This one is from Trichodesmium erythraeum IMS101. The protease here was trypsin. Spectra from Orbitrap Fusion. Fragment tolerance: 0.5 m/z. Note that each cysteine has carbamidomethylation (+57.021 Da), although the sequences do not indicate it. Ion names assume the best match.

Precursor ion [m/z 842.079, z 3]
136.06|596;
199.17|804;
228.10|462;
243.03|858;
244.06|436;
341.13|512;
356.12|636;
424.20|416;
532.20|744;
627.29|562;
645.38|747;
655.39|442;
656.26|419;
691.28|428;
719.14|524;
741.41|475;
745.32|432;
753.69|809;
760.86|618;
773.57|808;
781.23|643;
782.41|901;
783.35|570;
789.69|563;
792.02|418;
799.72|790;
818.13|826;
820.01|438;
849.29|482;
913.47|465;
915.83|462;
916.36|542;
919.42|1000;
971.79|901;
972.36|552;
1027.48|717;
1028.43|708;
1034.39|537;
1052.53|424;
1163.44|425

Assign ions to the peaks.
199.17 (a2), 341.13 (b3), 532.20 (y4), 645.38 (y5), 782.41 (y6), 783.35 (y6 isotope), 915.83 (y14²⁺), 919.42 (y7), 971.79 (y15²⁺), 1034.39 (y8), 1163.44 (y9)

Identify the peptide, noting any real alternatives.
ILNQIIDEFFQEDHHLNQDR
Est. probability: 0.99
Other candidates: none found

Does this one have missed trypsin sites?
None.

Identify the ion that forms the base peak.
The ion at m/z 919.42 is y7, corresponding to the last 7 residues (HHLNQDR), charge 1+.